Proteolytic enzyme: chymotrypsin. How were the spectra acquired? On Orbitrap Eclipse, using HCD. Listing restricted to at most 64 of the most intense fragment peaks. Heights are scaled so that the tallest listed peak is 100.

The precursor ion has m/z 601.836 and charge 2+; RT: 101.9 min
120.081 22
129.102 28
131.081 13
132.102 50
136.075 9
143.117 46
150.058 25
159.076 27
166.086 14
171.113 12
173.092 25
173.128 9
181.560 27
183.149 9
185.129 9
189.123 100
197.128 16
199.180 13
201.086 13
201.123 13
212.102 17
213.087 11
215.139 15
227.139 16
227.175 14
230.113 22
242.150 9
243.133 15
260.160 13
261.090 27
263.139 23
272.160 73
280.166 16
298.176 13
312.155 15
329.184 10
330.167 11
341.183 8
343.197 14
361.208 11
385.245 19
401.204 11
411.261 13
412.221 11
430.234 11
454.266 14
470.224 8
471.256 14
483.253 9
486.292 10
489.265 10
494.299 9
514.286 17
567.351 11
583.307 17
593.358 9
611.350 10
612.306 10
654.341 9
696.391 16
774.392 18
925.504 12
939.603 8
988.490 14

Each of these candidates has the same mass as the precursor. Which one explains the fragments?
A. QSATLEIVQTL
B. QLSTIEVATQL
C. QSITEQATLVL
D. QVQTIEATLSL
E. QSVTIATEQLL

Answer: B (QLSTIEVATQL).

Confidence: very high
Marked peaks: y1 = 132.102, y2 = 260.160, y3 = 361.208, b2 = 242.150, b3 = 329.184, b4 = 430.234, y2-NH3 = 243.133, y3-H2O = 343.197, y5-NH3 = 514.286, b3-NH3 = 312.155, b4-H2O = 412.221, b6-H2O = 654.341, b9-H2O = 925.504